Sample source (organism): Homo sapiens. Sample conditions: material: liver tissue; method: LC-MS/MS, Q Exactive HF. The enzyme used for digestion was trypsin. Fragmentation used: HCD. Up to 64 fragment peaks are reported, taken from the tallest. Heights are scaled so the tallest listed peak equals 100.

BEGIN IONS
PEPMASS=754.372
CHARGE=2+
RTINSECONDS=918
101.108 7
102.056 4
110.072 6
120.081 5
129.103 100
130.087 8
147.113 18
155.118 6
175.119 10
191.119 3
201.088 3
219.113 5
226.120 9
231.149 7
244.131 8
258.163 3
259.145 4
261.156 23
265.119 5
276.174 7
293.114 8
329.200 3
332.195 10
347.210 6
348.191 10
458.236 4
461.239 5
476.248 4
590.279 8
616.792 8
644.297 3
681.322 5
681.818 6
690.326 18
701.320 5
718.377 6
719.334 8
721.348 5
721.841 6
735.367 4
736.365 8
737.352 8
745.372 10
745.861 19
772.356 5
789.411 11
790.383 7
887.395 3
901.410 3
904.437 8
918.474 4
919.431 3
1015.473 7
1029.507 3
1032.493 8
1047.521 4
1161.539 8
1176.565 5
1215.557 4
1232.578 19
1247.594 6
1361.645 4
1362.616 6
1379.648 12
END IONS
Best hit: KFAEQDAKEEANK (very high)
Modifications: none; Formula: C64H102N18O24; Theoretical neutral mass: 1506.7314 Da; Backbone bonds with an ion: 12 of 12
Peak assignments: 147.113 [y1], 261.156 [y2], 332.195 [y3], 461.239 [y4], 590.279 [y5], 718.377 [y6], 789.411 [y7], 904.437 [y8], 1032.493 [y9], 1161.539 [y10], 1232.578 [y11], 616.792 [y11^2+], 1379.648 [y12], 690.326 [y12^2+], 276.174 [b2], 347.210 [b3], 476.248 [b4], 719.334 [b6], 790.383 [b7], 918.474 [b8], 1047.521 [b9], 1176.565 [b10], 1247.594 [b11], 1361.645 [b12], 681.322 [b12^2+], 129.103 [y1-H2O], 130.087 [y1-NH3], 244.131 [y2-NH3], 1015.473 [y9-NH3], 1215.557 [y11-NH3], 1362.616 [y12-NH3], 681.818 [y12-NH3^2+], 258.163 [b2-H2O], 259.145 [b2-NH3], 329.200 [b3-H2O], 458.236 [b4-H2O], 701.320 [b6-H2O], 772.356 [b7-H2O], 1029.507 [b9-H2O], 101.108 [a1], 745.372 [prec-H2O^2+], 745.861 [prec-NH3^2+], 191.119 [int FA-CO], 201.088 [int AE], 219.113 [int FA], 102.056 [imm(E)], 120.081 [imm(F)]